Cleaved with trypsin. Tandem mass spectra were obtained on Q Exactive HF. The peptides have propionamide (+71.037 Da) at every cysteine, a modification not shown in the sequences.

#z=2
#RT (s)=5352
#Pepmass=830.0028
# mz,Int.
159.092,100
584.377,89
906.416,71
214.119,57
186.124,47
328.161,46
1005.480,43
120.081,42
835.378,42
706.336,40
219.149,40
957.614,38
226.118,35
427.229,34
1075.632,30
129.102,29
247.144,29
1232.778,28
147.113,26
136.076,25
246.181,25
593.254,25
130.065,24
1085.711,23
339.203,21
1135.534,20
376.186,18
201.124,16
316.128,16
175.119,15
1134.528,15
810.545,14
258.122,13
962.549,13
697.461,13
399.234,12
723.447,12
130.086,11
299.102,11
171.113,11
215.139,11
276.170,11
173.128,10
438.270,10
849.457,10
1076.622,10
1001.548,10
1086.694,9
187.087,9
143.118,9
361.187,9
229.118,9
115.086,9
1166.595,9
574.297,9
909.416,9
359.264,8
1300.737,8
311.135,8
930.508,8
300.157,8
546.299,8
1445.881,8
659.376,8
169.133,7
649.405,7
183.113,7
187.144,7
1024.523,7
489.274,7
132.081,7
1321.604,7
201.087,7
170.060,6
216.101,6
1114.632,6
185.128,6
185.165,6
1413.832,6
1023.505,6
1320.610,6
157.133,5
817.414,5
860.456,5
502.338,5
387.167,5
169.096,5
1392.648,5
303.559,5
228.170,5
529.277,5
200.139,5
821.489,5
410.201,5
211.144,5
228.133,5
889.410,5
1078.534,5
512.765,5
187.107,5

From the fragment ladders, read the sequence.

The precursor's neutral mass is 1657.991 Da, given m/z 830.0028 and charge 2+.

Series: y; read from: C-terminus; start: water plus a proton (19.018):
y1 147.113: +128.095 = K
y2 246.181: +99.068 = V
y3 359.264: +113.083 = L/I
y5 584.377: +225.113 = a gap consistent with P + Q
y6 697.461: +113.084 = L/I
y7 810.545: +113.084 = L/I
y8 957.614: +147.069 = F
y9 1085.711: +128.097 = K
y10 1232.778: +147.067 = F
y12 1445.881: +213.103 = a gap consistent with G + R, or N + V
Delta (MH+ - last y): 213.12 = a gap consistent with G + R, or N + V

b ladder (N-terminus first), start = proton (1.007):
b2 214.119: +213.112 = a gap consistent with G + R, or N + V
b3 328.161: +114.042 = N
b4 427.229: +99.068 = V
b5 574.297: +147.068 = F
b7 849.457: +275.160 = a gap consistent with F + K
b8 962.549: +113.092 = L/I
b9 1075.632: +113.083 = L/I
b11 1300.737: +225.105 = a gap consistent with P + Q
b12 1413.832: +113.095 = L/I
The gap from the last b ion to the whole peptide (MH+, less water) is 227.16, which corresponds to a gap consistent with A + R, or K + V

Putting the steps together: [213.112]NVFKFLL[225.105]LVK. This is not a full sequence. Any L could be I.

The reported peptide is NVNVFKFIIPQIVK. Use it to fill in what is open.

- NV: calculated 213.111, observed 213.112
- PQ: calculated 225.111, observed 225.105
The peptide's calculated mass is 1657.992 Da.

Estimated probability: 99%
Annotated peaks: y1+ 147.113, y2+ 246.181, y3+ 359.264, y5+ 584.377, y6+ 697.461, y7+ 810.545, y8+ 957.614, y9+ 1085.711, y10+ 1232.778, y12+ 1445.881, y12++ 723.447, b2+ 214.119, b3+ 328.161, b4+ 427.229, b5+ 574.297, b7+ 849.457, b8+ 962.549, b9+ 1075.632, b11+ 1300.737, b12+ 1413.832, y1-H2O+ 129.102, y1-NH3+ 130.086, y2-H2O+ 228.170, b3-NH3+ 311.135, b4-NH3+ 410.201, a2+ 186.124, a4+ 399.234, prec-NH3++ 821.489, internal IPQ 339.203, internal NVF 361.187, internal PQIV 438.270, internal KFII 502.338, F immonium 120.081